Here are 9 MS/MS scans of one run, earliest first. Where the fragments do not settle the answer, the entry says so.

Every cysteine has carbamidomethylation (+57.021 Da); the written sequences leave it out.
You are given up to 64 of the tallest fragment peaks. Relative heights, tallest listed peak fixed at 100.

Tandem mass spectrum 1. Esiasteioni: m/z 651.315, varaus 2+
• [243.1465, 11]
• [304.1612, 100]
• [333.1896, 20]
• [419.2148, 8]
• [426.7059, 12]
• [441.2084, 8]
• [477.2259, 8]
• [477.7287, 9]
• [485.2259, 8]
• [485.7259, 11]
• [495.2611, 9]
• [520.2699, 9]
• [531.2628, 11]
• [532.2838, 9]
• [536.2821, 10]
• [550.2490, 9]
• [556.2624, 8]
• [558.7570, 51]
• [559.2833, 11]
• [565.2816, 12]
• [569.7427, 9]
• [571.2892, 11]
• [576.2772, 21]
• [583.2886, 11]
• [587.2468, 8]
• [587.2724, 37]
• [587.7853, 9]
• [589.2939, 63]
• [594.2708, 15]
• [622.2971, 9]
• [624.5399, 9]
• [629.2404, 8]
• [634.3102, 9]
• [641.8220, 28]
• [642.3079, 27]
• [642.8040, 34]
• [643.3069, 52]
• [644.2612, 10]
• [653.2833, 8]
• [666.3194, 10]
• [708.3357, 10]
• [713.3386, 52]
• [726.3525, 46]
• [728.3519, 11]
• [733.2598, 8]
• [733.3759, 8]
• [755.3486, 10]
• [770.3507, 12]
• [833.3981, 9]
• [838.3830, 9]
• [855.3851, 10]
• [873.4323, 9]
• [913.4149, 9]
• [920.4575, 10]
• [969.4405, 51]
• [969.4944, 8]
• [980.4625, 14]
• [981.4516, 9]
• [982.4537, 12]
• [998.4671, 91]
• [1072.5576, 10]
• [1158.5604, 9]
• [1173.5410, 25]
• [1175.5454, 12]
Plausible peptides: {"KGFGGEHGIDER": "99%"}
Mods: none
Marked peaks: y2 at 304.1612 | b3 at 333.1896 | y9^2+ at 485.2259 | y10-NH3^2+ at 550.2490 | y10^2+ at 558.7570 | y5-H2O at 571.2892 | b6 at 576.2772 | y11^2+ at 587.2724 | y5 at 589.2939 | p-H2O^2+ at 642.3079 | p-NH3^2+ at 642.8040 | p-NH3^2+ iso1 at 643.3069 | y6-H2O at 708.3357 | b7 at 713.3386 | y6 at 726.3525 | b8 at 770.3507 | y7-NH3 at 838.3830 | y7 at 855.3851 | y9 at 969.4405 | b10-H2O at 980.4625 | b10-NH3 at 981.4516 | b10 at 998.4671 | y11 at 1173.5410

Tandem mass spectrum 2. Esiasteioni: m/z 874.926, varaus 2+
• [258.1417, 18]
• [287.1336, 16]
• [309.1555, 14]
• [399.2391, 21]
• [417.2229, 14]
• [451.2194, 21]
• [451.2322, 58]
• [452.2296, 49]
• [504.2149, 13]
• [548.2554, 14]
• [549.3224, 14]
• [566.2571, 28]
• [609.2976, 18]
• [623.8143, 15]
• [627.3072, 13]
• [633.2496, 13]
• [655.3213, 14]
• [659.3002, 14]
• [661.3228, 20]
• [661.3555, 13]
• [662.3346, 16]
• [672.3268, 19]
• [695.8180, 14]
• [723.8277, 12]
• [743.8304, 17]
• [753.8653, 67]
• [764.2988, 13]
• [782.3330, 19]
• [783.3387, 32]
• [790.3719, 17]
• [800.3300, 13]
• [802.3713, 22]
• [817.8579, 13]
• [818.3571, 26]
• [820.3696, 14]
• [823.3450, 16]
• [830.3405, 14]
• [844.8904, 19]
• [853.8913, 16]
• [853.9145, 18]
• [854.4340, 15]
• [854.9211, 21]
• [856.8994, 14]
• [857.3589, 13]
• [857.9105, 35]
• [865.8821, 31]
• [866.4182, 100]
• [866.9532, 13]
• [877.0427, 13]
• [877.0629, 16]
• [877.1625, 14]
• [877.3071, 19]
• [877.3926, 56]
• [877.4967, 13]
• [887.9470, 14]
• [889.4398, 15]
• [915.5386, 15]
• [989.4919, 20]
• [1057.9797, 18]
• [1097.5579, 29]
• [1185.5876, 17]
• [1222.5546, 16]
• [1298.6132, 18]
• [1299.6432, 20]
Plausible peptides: {"LEREPTQLSEDFER": "90%"}
Mods: none
Marked peaks: y2-NH3 at 287.1336 | b3 at 399.2391 | y3 at 451.2322 | y4-H2O at 548.2554 | y4 at 566.2571 | y12^2+ at 753.8653 | y6 at 782.3330 | b7 at 854.4340 | p-NH3^2+ at 866.4182 | y7-H2O at 877.3926 | b11 at 1298.6132

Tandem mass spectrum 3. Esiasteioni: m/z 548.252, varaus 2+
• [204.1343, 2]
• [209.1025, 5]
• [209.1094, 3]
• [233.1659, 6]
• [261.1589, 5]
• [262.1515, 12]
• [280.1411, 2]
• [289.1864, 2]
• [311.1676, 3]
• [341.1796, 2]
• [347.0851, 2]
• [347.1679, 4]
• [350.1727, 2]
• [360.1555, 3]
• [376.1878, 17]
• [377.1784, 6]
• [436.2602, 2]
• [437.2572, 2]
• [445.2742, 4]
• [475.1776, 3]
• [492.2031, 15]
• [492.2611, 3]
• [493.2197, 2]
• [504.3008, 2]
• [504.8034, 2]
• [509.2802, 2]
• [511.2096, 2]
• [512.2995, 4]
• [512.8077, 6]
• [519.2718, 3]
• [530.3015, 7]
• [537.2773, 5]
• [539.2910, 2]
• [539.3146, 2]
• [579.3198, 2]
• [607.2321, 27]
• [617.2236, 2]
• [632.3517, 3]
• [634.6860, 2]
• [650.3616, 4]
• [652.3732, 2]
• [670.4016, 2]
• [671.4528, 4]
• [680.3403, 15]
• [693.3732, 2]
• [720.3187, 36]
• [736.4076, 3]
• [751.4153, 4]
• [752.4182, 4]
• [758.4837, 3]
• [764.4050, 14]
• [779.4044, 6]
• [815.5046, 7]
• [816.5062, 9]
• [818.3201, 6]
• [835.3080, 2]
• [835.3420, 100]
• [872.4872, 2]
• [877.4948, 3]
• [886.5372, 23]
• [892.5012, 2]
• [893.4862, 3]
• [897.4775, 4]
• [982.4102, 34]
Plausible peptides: {"LFDIDDDSR": "50%", "LFDLDDDSR": "50%"}
Mass alone cannot separate the I and L versions.
Marked peaks for the leading candidate: a2 at 233.1659 | b2 at 261.1589 | y2 at 262.1515 | y3-NH3 at 360.1555 | b3 at 376.1878 | y3 at 377.1784 | y4-NH3 at 475.1776 | y4 at 492.2031 | y5 at 607.2321 | y6 at 720.3187 | y7-NH3 at 818.3201 | y7 at 835.3420 | y8 at 982.4102

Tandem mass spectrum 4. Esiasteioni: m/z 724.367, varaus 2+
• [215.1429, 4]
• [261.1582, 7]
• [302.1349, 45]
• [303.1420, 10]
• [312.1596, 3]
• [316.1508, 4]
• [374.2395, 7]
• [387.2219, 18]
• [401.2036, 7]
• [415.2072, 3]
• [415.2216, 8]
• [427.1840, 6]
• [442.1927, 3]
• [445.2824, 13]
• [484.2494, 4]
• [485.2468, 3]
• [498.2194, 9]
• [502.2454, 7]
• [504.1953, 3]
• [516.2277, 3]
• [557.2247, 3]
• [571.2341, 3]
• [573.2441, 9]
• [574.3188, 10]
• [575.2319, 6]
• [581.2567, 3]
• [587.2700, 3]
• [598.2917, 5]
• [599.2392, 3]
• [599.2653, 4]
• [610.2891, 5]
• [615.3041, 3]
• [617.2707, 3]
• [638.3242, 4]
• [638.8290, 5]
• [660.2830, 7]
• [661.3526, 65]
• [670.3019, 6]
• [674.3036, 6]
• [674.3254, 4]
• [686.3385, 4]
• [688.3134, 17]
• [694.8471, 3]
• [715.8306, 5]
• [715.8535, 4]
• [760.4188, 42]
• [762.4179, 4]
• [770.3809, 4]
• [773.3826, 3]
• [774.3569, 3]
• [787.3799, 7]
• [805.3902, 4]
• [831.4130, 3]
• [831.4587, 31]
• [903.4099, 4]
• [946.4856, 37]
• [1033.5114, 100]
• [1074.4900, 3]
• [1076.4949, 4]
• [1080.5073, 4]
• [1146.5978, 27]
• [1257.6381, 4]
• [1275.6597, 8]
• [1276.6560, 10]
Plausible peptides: {"TAEISEAVSDAINK": "99%"}
Mods: none
Marked peaks: y2 at 261.1582 | b3 at 302.1349 | y3 at 374.2395 | a4 at 387.2219 | int. AEIS at 401.2036 | b4 at 415.2216 | y4 at 445.2824 | b5-H2O at 484.2494 | b5 at 502.2454 | y12^2+ at 638.3242 | y12^2+ iso1 at 638.8290 | p-NH3^2+ at 715.8535 | y9 at 946.4856 | y10 at 1033.5114 | b11 at 1074.4900 | y11 at 1146.5978 | y12-H2O at 1257.6381 | y12 at 1275.6597 | y12 iso1 at 1276.6560

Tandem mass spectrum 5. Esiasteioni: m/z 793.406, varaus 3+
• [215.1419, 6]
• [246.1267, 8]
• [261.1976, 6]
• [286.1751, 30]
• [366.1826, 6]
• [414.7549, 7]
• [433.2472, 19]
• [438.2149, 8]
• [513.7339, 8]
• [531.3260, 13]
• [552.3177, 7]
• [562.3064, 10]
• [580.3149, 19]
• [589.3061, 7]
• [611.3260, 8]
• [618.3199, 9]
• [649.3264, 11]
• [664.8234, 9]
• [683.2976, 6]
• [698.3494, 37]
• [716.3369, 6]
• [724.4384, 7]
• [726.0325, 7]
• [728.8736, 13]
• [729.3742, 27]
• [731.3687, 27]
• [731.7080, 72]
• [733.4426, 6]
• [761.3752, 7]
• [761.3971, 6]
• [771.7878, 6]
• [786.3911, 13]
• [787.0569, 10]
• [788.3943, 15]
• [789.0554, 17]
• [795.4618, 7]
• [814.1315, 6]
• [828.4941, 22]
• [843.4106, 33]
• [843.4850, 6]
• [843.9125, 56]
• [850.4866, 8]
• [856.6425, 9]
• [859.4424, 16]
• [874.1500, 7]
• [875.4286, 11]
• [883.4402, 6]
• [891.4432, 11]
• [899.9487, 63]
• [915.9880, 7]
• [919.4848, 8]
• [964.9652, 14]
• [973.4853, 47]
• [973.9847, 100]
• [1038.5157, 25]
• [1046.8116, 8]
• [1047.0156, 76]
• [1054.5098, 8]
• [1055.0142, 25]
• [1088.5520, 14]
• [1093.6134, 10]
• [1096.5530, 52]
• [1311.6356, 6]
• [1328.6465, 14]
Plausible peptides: {"SVVFFLNDKPLNENEDDRVK": "99%"}
Mods: none
Marked peaks: b3 at 286.1751 | b4 at 433.2472 | y7^2+ at 438.2149 | a5 at 552.3177 | b5-H2O at 562.3064 | b5 at 580.3149 | y11^2+ at 664.8234 | y17^3+ at 698.3494 | y12^2+ at 728.8736 | y18^3+ at 731.3687 | y6 at 761.3752 | y13^2+ at 786.3911 | y14^2+ at 843.4106 | y14^2+ iso1 at 843.9125 | y7 at 875.4286 | y15-NH3^2+ at 891.4432 | y15^2+ at 899.9487 | y16-NH3^2+ at 964.9652 | y16^2+ at 973.4853 | y16^2+ iso1 at 973.9847 | y17-NH3^2+ at 1038.5157 | y17^2+ at 1047.0156 | y18^2+ at 1096.5530 | y11-NH3 at 1311.6356 | y11 at 1328.6465

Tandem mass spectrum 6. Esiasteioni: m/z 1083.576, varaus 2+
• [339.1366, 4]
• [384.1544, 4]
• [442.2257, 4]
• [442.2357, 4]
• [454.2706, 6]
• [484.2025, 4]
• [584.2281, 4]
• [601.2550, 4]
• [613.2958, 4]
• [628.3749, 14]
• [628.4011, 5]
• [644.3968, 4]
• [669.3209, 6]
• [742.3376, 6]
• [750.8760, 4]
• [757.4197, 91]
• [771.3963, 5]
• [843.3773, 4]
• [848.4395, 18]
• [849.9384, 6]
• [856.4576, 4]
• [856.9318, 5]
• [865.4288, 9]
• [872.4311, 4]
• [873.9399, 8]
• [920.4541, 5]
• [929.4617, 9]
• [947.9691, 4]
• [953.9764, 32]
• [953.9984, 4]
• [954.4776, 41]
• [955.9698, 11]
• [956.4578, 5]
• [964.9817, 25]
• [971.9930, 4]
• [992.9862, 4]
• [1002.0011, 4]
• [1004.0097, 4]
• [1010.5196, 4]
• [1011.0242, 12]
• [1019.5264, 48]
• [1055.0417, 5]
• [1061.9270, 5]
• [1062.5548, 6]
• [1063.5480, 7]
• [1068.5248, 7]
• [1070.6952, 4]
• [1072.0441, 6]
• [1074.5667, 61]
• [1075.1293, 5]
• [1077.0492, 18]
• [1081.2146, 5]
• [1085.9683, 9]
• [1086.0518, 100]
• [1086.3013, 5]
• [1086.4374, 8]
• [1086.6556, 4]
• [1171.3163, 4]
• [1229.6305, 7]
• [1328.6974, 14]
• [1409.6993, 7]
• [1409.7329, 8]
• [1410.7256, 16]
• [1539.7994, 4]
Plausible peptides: {"RPLSAFFLFSQDERPDIK": "85%"}
Mods: none
Marked peaks: b4 at 454.2706 | y5 at 628.3749 | y6 at 757.4197 | y14^2+ at 856.9318 | y7 at 872.4311 | b16^2+ at 953.9764 | b16^2+ iso1 at 954.4776 | b17-NH3^2+ at 1002.0011 | b17^2+ at 1010.5196 | p-H2O^2+ at 1074.5667 | b12 at 1409.7329

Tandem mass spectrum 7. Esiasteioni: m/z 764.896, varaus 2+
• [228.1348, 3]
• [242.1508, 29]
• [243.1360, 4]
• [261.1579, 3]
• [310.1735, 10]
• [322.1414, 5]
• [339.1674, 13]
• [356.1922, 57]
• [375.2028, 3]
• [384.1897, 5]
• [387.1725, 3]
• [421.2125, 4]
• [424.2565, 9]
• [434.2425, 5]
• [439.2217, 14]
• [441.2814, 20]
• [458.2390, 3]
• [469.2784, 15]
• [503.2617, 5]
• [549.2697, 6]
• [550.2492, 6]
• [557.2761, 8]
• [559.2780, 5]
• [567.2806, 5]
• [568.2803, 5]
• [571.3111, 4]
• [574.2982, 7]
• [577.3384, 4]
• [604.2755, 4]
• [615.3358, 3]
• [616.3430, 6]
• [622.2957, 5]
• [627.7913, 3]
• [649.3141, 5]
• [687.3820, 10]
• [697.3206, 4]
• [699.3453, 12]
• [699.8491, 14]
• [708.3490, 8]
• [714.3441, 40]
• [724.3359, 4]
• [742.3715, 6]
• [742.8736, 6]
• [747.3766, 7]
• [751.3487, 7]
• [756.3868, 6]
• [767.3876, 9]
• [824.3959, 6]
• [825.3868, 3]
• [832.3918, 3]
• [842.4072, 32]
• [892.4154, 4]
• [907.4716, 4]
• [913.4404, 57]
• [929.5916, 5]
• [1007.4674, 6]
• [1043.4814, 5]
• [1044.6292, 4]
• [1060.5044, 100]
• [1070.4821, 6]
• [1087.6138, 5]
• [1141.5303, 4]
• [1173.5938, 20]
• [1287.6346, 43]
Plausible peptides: {"LQNIFAQFQEYK": "99%"}
Mods: none
Marked peaks: int. NI at 228.1348 | b2 at 242.1508 | int. IF at 261.1579 | y2 at 310.1735 | b3-NH3 at 339.1674 | b3 at 356.1922 | int. NIF at 375.2028 | y3-H2O at 421.2125 | y3 at 439.2217 | a4 at 441.2814 | b4 at 469.2784 | int. QNIF at 503.2617 | y4-H2O at 549.2697 | y4-NH3 at 550.2492 | y4 at 567.2806 | b5 at 616.3430 | b6 at 687.3820 | y5-NH3 at 697.3206 | y11-H2O^2+ at 699.3453 | y11-NH3^2+ at 699.8491 | y11^2+ at 708.3490 | y5 at 714.3441 | p-NH3^2+ at 756.3868 | y6-H2O at 824.3959 | y6-NH3 at 825.3868 | y6 at 842.4072 | y7 at 913.4404 | y8-NH3 at 1043.4814 | y8 at 1060.5044 | y9 at 1173.5938 | y10 at 1287.6346

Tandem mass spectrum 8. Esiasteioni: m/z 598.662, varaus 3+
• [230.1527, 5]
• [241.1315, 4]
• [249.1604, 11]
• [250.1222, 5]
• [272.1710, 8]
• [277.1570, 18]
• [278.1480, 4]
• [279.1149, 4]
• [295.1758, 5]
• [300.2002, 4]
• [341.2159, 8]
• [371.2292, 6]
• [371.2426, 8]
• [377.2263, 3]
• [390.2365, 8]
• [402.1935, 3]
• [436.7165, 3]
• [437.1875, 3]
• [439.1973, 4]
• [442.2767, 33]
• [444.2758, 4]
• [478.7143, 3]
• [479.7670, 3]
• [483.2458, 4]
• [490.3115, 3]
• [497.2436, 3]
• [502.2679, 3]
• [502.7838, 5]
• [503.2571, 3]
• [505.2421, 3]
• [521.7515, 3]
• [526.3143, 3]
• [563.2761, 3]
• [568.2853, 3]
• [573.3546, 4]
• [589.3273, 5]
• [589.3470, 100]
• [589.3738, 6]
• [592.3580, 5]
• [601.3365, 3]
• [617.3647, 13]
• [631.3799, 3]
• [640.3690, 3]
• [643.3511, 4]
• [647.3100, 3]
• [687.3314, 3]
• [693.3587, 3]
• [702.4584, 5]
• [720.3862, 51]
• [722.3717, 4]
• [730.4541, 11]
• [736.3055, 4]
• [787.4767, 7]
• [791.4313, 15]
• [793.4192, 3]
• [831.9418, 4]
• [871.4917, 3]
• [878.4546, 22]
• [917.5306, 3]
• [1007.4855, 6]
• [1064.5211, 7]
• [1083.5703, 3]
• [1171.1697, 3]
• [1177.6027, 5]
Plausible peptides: {"LYLVQLGESAMFAVPR": "99%"}
Mods: none
Marked peaks: a2 at 249.1604 | y2 at 272.1710 | b2 at 277.1570 | int. MF at 279.1149 | y5^2+ at 295.1758 | int. LVQ at 341.2159 | y3 at 371.2426 | b3 at 390.2365 | int. SAMF at 437.1875 | y4 at 442.2767 | y5 at 589.3470 | a5 at 589.3738 | b5 at 617.3647 | a6 at 702.4584 | y6 at 720.3862 | b6 at 730.4541 | b7 at 787.4767 | y7 at 791.4313 | y15-H2O^2+ at 831.9418 | y8 at 878.4546 | y9 at 1007.4855 | y10 at 1064.5211 | y11 at 1177.6027

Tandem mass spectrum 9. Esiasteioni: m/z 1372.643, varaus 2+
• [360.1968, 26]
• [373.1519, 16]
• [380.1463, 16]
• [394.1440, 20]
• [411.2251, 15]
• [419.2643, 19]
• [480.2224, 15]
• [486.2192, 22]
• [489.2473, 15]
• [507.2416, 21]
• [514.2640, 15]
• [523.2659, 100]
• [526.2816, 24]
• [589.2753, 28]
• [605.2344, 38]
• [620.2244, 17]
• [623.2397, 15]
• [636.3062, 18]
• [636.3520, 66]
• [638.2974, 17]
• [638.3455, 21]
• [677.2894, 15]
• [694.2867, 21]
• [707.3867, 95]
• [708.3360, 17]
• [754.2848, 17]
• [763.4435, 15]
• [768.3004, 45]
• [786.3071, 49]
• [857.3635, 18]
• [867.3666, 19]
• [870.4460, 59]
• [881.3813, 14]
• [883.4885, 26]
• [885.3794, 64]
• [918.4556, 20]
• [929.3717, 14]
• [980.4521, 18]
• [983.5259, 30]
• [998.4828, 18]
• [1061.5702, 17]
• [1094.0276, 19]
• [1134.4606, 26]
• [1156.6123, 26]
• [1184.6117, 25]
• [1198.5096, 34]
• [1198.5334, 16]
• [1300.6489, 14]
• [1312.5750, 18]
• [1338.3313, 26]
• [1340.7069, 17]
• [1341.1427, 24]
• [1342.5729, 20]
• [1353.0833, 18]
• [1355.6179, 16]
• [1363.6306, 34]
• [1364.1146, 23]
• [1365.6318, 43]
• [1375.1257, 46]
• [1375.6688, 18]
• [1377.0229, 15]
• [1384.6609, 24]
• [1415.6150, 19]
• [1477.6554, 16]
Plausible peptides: {"ESYWGYVLSMGSTEGNLYALYNAR": "90%"}
Mods: none
Marked peaks: y3 at 360.1968 | b3 at 380.1463 | y4 at 523.2659 | b5-H2O at 605.2344 | b5 at 623.2397 | y5 at 636.3520 | y6 at 707.3867 | b6-H2O at 768.3004 | b6 at 786.3071 | b7-H2O at 867.3666 | y7 at 870.4460 | b7 at 885.3794 | b8-H2O at 980.4521 | y8 at 983.5259 | b10-H2O at 1198.5334 | b12-H2O at 1342.5729 | p-H2O^2+ at 1363.6306 | p-NH3^2+ at 1364.1146 | y12 at 1384.6609

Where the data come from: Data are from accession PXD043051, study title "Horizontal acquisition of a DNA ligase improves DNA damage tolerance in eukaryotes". The biological material was derived from Adineta vaga. Recorded for this sample: material: whole animal soluble protein extract. Digestion of the proteins employed trypsin. The mass spectrometer used for acquisition was timsTOF Pro.